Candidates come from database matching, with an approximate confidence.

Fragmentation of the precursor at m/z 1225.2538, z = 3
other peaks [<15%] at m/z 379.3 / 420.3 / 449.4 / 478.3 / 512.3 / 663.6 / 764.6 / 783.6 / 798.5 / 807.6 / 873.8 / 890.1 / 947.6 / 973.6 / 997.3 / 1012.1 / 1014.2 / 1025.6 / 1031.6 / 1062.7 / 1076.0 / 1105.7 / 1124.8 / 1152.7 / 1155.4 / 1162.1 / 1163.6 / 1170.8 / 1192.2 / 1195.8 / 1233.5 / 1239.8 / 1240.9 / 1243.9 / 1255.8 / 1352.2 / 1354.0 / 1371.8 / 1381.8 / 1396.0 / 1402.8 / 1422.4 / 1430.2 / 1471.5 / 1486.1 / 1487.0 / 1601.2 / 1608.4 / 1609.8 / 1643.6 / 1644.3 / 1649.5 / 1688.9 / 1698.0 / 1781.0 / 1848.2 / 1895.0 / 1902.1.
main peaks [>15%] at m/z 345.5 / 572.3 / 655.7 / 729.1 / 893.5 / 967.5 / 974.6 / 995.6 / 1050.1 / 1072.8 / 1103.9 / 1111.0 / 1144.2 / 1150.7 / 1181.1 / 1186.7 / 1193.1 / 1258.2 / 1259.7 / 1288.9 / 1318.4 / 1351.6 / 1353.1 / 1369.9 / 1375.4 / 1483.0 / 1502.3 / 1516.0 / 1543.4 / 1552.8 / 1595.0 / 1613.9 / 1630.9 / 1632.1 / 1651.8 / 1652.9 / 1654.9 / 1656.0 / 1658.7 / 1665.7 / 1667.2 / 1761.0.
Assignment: DNENVVNEYSSHLEKHQLYIHETVNSNIPTK and a sodium ion in place of a proton (+21.982 Da), position not fixed by the fragments (confidence 0.90)
Neutral mass: 3672.740 Da
Identified fragments:
- y3, 345.5
- y9, 973.6
- y11, 1239.8
- y13, 1516.0
- y16(2+), 947.6
- y23(2+), 1369.9
- y25(2+), 1502.3
- y28(2+), 1658.7
- b5, 572.3
- b10, 1186.7
- b15, 1781.0
- b22(2+), 1351.6
- b28(2+), 1665.7
- b28(3+), 1111.0
- y11 13C, 1240.9

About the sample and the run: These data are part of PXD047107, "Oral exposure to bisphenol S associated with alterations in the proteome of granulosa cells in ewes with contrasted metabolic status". Organism: Ovis aries. Digested with trypsin. MS instrument: LTQ Orbitrap Velos. Low-resolution MS/MS; allow 0.5 m/z on fragment masses.